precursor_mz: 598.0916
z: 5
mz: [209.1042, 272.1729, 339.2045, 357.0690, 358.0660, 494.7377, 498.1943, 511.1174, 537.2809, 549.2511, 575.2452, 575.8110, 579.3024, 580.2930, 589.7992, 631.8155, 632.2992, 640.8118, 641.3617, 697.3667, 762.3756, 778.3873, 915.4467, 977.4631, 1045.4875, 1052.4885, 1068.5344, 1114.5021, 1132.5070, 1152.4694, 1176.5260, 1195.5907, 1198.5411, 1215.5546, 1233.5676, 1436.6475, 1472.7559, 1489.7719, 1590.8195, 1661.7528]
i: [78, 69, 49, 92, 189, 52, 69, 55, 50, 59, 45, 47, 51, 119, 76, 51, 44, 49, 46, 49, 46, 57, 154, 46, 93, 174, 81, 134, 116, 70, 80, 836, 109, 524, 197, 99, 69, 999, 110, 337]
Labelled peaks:
- 778.39: y7+
- 915.45: y8+ +H
- 1489.77: y13+
- 1590.82: y14+ +T
- 209.10: b2+ +HA
- 494.74: b9++
- 1045.49: b10+ +G
- 1233.57: b12+ +ST
- 1472.76: y13-NH3+
- 1114.50: b11-H2O+
- 1215.55: b12-H2O+
- 339.20: int PLQ
Best hit: HAVVHNQSN(deam)GSTYTPLQHVHNGQGQFK
Posterior probability: 70%
Competing matches: HAVVHN(deam)QSNGSTYTPLQHVHNGQGQFK 10%
These differ only in where the modification sits.
Precursor neutral mass: 2985.422 Da

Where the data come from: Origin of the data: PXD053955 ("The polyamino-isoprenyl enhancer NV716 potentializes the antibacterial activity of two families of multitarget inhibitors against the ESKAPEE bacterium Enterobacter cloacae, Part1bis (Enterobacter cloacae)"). Sample organism: Enterobacter cloacae. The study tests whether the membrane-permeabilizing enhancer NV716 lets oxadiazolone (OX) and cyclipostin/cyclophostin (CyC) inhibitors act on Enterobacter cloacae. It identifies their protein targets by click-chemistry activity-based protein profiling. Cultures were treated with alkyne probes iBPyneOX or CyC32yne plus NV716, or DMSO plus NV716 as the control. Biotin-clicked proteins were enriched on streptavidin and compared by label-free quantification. Digestion enzyme: trypsin. Acquisition instrument: Q Exactive Plus. Peaks come from MaxQuant's processed lists, in which most multiply charged fragments are given as 1+.